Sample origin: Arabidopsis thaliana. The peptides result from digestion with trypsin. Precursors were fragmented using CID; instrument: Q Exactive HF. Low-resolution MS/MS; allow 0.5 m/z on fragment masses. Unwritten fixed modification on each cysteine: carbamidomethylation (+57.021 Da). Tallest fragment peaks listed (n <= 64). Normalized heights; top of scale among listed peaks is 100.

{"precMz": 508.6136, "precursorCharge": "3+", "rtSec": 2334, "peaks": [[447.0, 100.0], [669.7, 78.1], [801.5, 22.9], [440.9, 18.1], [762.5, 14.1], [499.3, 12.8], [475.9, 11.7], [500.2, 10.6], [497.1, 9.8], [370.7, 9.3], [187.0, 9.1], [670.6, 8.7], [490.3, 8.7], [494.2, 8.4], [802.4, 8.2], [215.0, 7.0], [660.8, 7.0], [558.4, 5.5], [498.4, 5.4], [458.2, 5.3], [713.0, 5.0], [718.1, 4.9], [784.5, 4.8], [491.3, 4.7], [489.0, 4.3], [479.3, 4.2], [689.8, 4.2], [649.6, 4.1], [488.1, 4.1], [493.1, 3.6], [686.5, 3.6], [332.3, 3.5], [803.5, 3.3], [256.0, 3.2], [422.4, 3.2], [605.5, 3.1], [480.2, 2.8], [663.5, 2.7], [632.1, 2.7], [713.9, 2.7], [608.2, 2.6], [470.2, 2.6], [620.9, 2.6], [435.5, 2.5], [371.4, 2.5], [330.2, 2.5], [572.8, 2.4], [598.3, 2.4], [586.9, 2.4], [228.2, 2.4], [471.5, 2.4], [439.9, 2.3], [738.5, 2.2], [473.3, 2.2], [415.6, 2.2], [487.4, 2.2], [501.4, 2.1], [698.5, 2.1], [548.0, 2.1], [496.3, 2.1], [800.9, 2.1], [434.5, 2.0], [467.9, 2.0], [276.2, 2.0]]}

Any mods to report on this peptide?
No, there is none to report.

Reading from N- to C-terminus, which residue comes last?
Lysine (K).

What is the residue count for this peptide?
It has 14 residues.

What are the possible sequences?
VSPFKNTSYGKPAK
Certainty: 0.95

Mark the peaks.
447.0 [y_12 3+]; 669.7 [y_12 2+]; 475.9 [y_13 3+]; 187.0 [b_2]; 663.5 [y_6]